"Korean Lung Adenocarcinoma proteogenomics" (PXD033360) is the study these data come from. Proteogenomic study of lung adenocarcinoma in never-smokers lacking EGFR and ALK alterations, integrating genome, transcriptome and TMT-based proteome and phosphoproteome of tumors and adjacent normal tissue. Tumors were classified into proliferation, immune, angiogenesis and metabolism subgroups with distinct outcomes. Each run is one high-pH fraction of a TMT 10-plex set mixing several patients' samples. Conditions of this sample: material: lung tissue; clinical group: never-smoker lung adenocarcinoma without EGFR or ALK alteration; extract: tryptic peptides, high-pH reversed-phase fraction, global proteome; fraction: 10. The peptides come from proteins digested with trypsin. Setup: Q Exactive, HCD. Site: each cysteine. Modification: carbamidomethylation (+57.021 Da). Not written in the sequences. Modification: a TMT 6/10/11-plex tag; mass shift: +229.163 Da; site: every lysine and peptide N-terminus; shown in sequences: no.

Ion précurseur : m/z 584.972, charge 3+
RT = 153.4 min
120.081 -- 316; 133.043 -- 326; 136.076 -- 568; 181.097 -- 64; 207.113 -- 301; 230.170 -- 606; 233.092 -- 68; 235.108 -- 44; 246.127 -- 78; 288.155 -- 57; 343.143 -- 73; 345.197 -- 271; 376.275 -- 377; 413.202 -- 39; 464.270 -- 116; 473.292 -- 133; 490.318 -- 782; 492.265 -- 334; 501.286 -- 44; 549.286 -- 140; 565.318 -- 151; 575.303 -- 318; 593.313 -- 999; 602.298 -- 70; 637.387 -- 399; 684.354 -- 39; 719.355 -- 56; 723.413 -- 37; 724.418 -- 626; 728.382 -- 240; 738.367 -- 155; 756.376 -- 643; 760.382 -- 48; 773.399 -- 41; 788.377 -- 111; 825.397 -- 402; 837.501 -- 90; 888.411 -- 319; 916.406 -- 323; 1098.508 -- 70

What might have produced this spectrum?
DFTYCISFNK
Confidence: confident, 99%

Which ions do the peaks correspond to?
593.31 = b3, 490.32 = y2, 756.38 = b4, 724.42 = y4, 230.17 = tag ion, 136.08 = imm. Y, 637.39 = y3, 376.28 = y1, 492.27 = b2, 133.04 = imm. C(cam), 916.41 = b5, 888.41 = a5, 575.30 = b3-H2O, 120.08 = imm. F, 207.11 = SF-CO internal, 345.20 = b1, 728.38 = a4, 738.37 = b4-H2O, 565.32 = a3, 473.29 = y2-NH3, 464.27 = a2, 837.50 = y5, 1098.51 = b7-H2O, 235.11 = SF internal

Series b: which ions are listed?
b1, b2, b3, b4 and b5.

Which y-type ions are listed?
y1, y2, y3, y4 and y5.